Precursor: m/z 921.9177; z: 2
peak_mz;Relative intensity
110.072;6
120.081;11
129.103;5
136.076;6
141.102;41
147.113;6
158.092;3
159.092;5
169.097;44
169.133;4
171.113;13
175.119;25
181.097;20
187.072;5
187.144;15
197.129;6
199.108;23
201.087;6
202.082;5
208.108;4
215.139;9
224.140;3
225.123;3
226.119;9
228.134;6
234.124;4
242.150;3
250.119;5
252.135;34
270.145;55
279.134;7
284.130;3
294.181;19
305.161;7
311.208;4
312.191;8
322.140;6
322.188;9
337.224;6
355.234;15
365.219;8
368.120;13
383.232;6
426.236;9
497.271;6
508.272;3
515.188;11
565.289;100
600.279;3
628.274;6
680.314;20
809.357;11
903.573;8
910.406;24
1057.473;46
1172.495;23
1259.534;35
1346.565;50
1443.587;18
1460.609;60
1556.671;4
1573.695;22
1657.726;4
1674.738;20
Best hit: APTLNSSDFTEDGWFR
Confidence in the match: 99%
Chemical formula: C82H115N21O28
Calculated mass: 1841.8220 Da
Backbone bonds with an ion: 14 of 15
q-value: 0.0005
Organism: Spodoptera frugiperda
Observed mass: 1841.821 Da
Peaks accounted for:
120.081,imm F
141.102,a2
158.092,y1-NH3
159.092,imm W
169.097,b2
171.113,int(PT-CO)
175.119,y1
181.097,int(PT-H2O)
187.144,int(TL-CO)
197.129,int(TL-H2O)
199.108,int(PT)
202.082,int(NS)
215.139,int(TL)
228.134,int(LN)
242.150,a3
252.135,b3-H2O
270.145,b3
294.181,int(PTL-H2O)
305.161,y2-NH3
312.191,int(PTL)
322.188,y2
355.234,a4
365.219,b4-H2O
383.232,b4
426.236,int(PTLN)
497.271,b5
508.272,y3
565.289,y4
680.314,y5
809.357,y6
910.406,y7
1057.473,y8
1172.495,y9
1259.534,y10
1346.565,y11
1443.587,y12-NH3
1460.609,y12
1556.671,y13-NH3
1573.695,y13
1657.726,y14-NH3
1674.738,y14

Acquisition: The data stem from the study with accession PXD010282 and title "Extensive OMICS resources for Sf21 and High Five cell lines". Organisms in this study: Spodoptera frugiperda and Trichoplusia ni. Sample conditions: strain: Sf21; material: cells; extract: tryptic peptides, high pH reversed-phase prefractionated; method: MaxQuant Andromeda peak list, HCD FTMS. Proteins were subjected to digestion with trypsin. The peak lists were processed by MaxQuant, which moves fragments of known charge to their 1+ m/z.